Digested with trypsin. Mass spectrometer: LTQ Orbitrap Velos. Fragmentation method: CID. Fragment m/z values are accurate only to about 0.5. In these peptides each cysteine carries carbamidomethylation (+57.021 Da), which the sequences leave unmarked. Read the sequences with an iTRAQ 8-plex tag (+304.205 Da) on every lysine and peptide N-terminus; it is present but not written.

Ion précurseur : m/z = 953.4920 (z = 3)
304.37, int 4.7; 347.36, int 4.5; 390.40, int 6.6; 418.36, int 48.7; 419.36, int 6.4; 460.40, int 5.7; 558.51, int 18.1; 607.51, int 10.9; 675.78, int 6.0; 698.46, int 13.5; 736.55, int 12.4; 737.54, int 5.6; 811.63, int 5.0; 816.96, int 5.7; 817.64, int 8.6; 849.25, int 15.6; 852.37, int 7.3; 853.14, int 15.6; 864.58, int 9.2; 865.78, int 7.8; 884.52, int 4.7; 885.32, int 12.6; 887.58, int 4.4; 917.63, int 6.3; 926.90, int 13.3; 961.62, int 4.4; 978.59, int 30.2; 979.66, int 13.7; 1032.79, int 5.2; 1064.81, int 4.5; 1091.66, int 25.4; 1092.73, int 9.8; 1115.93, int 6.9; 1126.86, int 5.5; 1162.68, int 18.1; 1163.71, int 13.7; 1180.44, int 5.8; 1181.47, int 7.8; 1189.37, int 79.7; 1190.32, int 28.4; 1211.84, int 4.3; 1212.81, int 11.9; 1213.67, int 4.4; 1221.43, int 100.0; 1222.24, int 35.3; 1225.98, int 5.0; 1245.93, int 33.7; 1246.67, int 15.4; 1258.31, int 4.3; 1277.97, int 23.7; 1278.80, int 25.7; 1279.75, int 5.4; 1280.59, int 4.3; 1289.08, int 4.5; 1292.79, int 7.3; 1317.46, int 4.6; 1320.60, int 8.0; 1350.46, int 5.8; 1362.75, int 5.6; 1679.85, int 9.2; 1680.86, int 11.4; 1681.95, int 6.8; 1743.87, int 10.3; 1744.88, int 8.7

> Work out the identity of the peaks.
347.36,y3+ +ATR
460.40,y4+ +L
607.51,y5+ +F
304.37,y5++
736.55,y6+ +E
864.58,y7+ +Q
978.59,y8+ +N
1091.66,y9+ +L
1162.68,y10+ +A
1362.75,y12+ +AE
1743.87,y15+ +FSM[+15.9949]
1064.81,y18++ +RLD
1221.43,y21++ +PSE
418.36,b1+ +L
887.58,b5+
558.51,b7++ +LD
849.25,b12++
884.52,b13++ +A
1126.86,b17++
961.62,y8-NH3+
1679.85,b12-NH3+
390.40,a1+
419.36,b1+ isotope
737.54,y6+ isotope
979.66,y8+ isotope
1092.73,y9+ isotope
1163.71,y10+ isotope
1680.86,b12-NH3+ isotope
1744.88,y15+ isotope

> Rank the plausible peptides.
LPSERLDFSM[+15.9949]AEALNQEFLATR, 0.99

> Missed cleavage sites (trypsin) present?
1 altogether: after R5.

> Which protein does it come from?
Peripherin (Prph, P21807, Rattus norvegicus), residues 70 to 91 (not unique: other genes encoding it, 1).